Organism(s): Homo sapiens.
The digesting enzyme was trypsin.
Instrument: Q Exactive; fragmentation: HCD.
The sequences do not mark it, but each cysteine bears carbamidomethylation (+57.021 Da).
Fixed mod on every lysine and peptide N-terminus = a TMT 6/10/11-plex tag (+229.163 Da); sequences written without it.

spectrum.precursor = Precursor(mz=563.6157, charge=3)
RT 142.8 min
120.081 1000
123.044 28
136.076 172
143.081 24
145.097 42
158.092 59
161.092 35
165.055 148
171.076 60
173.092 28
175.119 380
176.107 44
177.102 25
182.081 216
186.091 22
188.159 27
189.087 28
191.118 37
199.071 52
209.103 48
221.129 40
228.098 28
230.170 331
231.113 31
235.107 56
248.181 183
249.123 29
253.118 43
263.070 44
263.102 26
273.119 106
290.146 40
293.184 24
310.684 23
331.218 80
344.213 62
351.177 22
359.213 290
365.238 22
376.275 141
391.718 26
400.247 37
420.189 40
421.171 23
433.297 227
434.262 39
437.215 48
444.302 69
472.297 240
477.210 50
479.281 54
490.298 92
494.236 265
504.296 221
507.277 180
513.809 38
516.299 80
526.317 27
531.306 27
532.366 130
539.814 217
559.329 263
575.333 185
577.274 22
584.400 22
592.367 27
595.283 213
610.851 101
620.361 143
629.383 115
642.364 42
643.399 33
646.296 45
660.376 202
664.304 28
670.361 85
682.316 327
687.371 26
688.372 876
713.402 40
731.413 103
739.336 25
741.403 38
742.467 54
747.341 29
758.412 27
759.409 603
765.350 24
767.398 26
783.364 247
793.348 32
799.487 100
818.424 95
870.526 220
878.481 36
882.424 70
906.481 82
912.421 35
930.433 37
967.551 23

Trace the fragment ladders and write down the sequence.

The precursor has m/z 563.6157 and charge 3+, which gives a neutral mass of 1687.825 Da.

Beginning at water plus a proton (19.018), read the y ions from the C-terminus:
y1 175.119: +156.101 = R
y2 290.146: +115.027 = D
y3 437.215: +147.069 = F
y4 494.236: +57.021 = G
y5 595.283: +101.047 = T
y6 682.316: +87.033 = S
y7 783.364: +101.048 = T
y8 930.433: +147.069 = F
From the end of the y ladder to the whole peptide (MH+): 758.40 = a stretch of undetermined residues

Reading the b ions from the N-terminus, with a proton (1.007) as the start:
b1 359.213: +358.206 = E with the terminal +229.16
b2 472.297: +113.084 = L/I
b3 559.329: +87.032 = S
b4 688.372: +129.043 = E
b5 759.409: +71.037 = A
b6 906.481: +147.072 = F

The matching sequence is EISEAFTSTGFDR, which has a calculated mass of 1687.826 Da. The steps do not tell L from I, so the letters chosen there are not shown by the ladders.

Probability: 99%
Peak identities:
120.081,Imm-F
158.092,y1-NH3
161.092,TS-CO internal
171.076,TS-H2O internal
175.119,y1
189.087,TS internal
221.129,FT-CO internal
230.170,tag ion
231.113,FT-H2O internal
235.107,FD-CO internal
249.123,FT internal
263.102,FD internal
273.119,y2-NH3
290.146,y2
331.218,a1
359.213,b1
420.189,y3-NH3
421.171,TGFD internal
437.215,y3
444.302,a2
472.297,b2
477.210,y4-NH3
494.236,y4
559.329,b3
577.274,y5-H2O
595.283,y5
660.376,a4
664.304,y6-H2O
670.361,b4-H2O
682.316,y6
688.372,b4
731.413,a5
741.403,b5-H2O
759.409,b5
765.350,y7-H2O
783.364,y7
878.481,a6
906.481,b6
912.421,y8-H2O
930.433,y8